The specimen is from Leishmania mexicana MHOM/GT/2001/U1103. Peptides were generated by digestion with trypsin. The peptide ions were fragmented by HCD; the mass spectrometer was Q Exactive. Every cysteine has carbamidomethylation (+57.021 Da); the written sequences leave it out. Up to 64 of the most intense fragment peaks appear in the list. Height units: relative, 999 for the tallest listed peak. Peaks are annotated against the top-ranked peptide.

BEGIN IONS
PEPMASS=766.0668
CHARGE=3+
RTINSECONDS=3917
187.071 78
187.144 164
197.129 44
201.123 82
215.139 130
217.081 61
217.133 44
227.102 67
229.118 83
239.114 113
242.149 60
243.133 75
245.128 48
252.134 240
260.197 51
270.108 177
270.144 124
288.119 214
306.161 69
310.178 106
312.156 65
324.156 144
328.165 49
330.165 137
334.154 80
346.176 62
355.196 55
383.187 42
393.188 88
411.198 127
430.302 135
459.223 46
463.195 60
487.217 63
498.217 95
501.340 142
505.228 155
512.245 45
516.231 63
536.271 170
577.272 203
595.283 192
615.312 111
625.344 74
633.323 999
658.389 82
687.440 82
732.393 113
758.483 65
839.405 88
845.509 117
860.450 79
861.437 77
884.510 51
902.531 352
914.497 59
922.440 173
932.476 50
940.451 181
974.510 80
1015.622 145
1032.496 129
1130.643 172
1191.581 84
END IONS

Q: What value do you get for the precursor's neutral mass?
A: Take the m/z, subtract 1.00728, multiply what remains by 3, and you get 2295.179 Da.

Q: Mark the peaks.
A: 310.178 y2 +YK, 536.271 y4 +PE, 633.323 y5 +P, 732.393 y6 +V, 861.437 y7 +E, 974.510 y8 +L, 239.114 b2 +HT, 411.198 b4 +AT, 595.283 b6 +PS, 839.405 b8 +PF, 940.451 b9 +T, 615.312 y5-18, 393.188 b4-18, 577.272 b6-18, 922.440 b9-18, 1191.581 b12-18, 252.134 internal-ATP-18, 270.144 internal-ATP, 324.156 internal-PPE, 328.165 internal-PFT-18, 346.176 internal-PFT, 487.217 internal-PPEY

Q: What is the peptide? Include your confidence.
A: HTATPSPFTPATLLEVPPEYK (confidence 0.99)
Looks chimeric with: FWEVIADEHGVDPTGSYQGDSDLQLER [z=4] - 334.154 b2, 463.195 b3, 658.389 y5, 860.450 y7, 1032.496 y9